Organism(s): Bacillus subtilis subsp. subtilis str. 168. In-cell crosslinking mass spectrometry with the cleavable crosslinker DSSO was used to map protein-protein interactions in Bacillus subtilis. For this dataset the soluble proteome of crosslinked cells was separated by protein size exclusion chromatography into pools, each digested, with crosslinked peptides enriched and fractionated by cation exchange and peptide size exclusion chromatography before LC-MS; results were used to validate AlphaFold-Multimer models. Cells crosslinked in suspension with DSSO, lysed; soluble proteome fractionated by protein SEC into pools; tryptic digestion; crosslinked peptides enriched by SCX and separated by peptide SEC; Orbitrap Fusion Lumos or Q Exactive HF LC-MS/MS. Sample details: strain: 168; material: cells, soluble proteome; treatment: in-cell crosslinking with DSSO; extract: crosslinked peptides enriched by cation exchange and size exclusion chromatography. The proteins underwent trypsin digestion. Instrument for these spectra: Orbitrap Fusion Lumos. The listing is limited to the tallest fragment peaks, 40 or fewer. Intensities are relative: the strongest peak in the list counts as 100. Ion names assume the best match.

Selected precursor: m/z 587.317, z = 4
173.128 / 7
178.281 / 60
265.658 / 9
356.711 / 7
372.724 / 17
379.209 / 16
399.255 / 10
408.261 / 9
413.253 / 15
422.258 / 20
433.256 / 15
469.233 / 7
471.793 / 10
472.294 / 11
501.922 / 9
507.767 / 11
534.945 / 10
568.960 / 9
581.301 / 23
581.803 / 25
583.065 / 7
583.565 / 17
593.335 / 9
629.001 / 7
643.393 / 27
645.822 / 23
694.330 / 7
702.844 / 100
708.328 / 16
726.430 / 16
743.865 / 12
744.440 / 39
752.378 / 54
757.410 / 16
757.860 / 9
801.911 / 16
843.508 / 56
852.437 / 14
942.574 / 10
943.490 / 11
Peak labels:
b4++	265.658
b6++	372.724
y6++	379.209
b7-H2O++	413.253
b7++	422.258
b3+	433.256
b8++	471.793
b8++ isotope	472.294
y12+++	501.922
y8++	507.767
y13+++	534.945
y9++	581.301
y9++ isotope	581.803
parent-NH3++++	583.065
b10++	593.335
b5+	643.393
y10++	645.822
y11-NH3++	694.330
y11++	702.844
b6-H2O+	726.430
y12-NH3++	743.865
b6+	744.440
y12++	752.378
y6+	757.410
y13++	801.911
b7+	843.508
y14++	852.437
b8+	942.574
y7+	943.490
Putative peptide: YRLPITVVNEFAWHNLFAR (0.99)
Molecular formula: C112H164N30O26
Share of listed intensity explained: 79%
Cleavages seen: 11 of 18
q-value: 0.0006
From protein: Phosphoenolpyruvate carboxykinase (ATP) (pckA, P54418)
Residues: 117-135
Protein's organism: Bacillus subtilis
Neutral mass: 2345.239 Da